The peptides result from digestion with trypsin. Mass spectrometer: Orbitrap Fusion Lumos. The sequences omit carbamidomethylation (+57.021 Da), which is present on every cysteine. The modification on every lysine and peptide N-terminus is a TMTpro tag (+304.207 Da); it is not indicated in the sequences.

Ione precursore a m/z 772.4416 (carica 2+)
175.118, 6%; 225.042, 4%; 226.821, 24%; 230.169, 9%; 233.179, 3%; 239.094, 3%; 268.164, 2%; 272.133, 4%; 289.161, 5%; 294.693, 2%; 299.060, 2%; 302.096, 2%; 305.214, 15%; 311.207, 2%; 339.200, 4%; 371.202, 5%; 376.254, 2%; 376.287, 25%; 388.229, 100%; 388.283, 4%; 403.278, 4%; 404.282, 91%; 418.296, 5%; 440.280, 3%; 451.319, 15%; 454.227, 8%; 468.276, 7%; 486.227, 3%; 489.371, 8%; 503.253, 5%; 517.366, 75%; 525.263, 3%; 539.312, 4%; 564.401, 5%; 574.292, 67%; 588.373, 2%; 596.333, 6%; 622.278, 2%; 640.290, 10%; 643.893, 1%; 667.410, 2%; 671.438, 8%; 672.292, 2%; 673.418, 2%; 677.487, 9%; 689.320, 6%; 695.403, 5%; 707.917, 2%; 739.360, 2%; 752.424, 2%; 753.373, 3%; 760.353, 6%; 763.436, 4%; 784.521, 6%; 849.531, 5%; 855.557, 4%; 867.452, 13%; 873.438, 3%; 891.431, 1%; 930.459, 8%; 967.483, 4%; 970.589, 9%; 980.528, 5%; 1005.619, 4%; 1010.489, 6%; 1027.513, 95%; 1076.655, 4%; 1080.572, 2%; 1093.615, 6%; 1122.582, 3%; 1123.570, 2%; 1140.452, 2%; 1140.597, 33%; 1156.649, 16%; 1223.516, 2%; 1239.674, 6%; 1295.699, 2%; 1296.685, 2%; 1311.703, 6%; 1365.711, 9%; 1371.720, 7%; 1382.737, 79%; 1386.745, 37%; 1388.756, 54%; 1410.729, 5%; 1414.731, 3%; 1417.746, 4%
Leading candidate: VIPGLADADVGGR, firm, 99%
PTMs: only the fixed ones; Chemical formula: C61[13C]7H115N17[15N]2O21; Calculated mass: 1542.8690 Da; Mass error: -0.3 ppm; Explained intensity: 61%; Bond coverage: 11 of 12
Peak assignments: 175.118 is y1, 268.164 is int IPG, 272.133 is y3-NH3, 289.161 is y3, 302.096 is int DAD, 305.214 is tag ion, 339.200 is int PGLA, 371.202 is y4-NH3, 376.287 is a1, 388.229 is y4, 404.282 is b1, 454.227 is int PGLAD, 486.227 is y5-NH3, 489.371 is a2, 503.253 is y5, 517.366 is b2, 525.263 is int PGLADA, 574.292 is y6, 671.438 is b4, 672.292 is y7-NH3, 689.320 is y7, 760.353 is y8, 763.436 is precursor-H2O^2+, 784.521 is b5, 855.557 is b6, 873.438 is y9, 930.459 is y10, 970.589 is b7, 1010.489 is y11-NH3, 1027.513 is y11, 1122.582 is y12-H2O, 1123.570 is y12-NH3, 1140.597 is y12, 1156.649 is b9
Likely co-fragmented peptide: YAGVGDIIK [z=2] - 451.319 is y1, 539.312 is b2, 564.401 is y2, 596.333 is b3, 677.487 is y3, 695.403 is b4, 752.424 is b5, 849.531 is y5, 867.452 is b6, 980.528 is b7, 1005.619 is y7, 1076.655 is y8, 1093.615 is b8